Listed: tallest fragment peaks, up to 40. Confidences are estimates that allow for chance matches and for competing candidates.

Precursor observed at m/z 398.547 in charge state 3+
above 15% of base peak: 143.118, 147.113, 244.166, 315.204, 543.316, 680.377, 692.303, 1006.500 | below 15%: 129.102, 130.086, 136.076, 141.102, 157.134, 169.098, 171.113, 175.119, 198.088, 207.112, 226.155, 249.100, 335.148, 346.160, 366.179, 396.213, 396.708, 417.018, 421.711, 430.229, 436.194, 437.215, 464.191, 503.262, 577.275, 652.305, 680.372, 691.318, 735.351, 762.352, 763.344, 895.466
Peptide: GLQSQHLDAPK
Match probability: 99%
Modifications: none; Elemental formula: C51H84N16O17; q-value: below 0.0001; Residues whose order the peaks leave open: G1-L2, S4-Q5
Interpreted peaks:
* 143.118 = a2+
* 244.166 = y2+
* 1006.500 = y9-NH3+
* 147.113 = y1+
* 543.316 = y5+
* 315.204 = y3+
* 430.229 = y4+
* 226.155 = y2-H2O+
* 129.102 = y1-H2O+
* 503.262 = y9-H2O++
* 171.113 = b2+
* 437.215 = internal HLDA
* 130.086 = y1-NH3+
* 895.466 = y8+
* 680.372 = y6+
* 366.179 = internal HLD
* 169.098 = internal AP
* 141.102 = internal AP-CO

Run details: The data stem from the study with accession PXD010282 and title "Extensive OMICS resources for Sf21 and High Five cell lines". The study covers Spodoptera frugiperda and Trichoplusia ni. enzyme=trypsin. Where isotope peaks gave a fragment's charge, it was converted to its singly charged m/z.